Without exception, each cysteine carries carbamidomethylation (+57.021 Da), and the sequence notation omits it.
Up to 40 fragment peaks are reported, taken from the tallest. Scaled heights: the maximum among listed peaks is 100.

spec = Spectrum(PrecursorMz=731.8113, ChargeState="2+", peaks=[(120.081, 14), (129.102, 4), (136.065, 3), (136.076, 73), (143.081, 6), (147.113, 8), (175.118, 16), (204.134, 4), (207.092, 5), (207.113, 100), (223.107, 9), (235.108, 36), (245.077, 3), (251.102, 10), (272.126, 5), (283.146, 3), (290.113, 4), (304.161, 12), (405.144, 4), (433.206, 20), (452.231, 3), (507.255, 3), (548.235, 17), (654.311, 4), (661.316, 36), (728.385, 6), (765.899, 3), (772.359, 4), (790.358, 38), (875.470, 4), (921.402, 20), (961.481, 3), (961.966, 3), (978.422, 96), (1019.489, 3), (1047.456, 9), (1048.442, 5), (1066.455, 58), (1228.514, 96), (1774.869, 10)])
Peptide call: SFYSGMEIDEER
Assignment confidence: 0.99
PTMs: none | Chemical formula: C62H91N15O24S | Error: -0.1 ppm | Backbone bonds with an ion: 9 of 11 | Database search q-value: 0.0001 | From protein: Transmembrane protein 214 (LOC113502830, A0A7E5WJ62) | Location: 47-58
Annotation:
120.081	immonium F
136.076	immonium Y
175.118	y1
207.113	a2
223.107	internal YS-CO
235.108	b2
245.077	internal DE
251.102	internal YS
304.161	y2
405.144	internal SGME
433.206	y3
548.235	y4
661.316	y5
772.359	y6-H2O
790.358	y6
921.402	y7
978.422	y8
1047.456	y9-H2O
1048.442	y9-NH3
1228.514	y10

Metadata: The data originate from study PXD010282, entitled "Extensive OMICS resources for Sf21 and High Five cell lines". Species listed for the study: Spodoptera frugiperda and Trichoplusia ni. Sample details: strain: High Five; material: cells; extract: tryptic peptides, high pH reversed-phase prefractionated; method: MaxQuant Andromeda peak list, HCD FTMS. Proteins were digested with trypsin. The peak lists were processed by MaxQuant, which moves fragments of known charge to their 1+ m/z.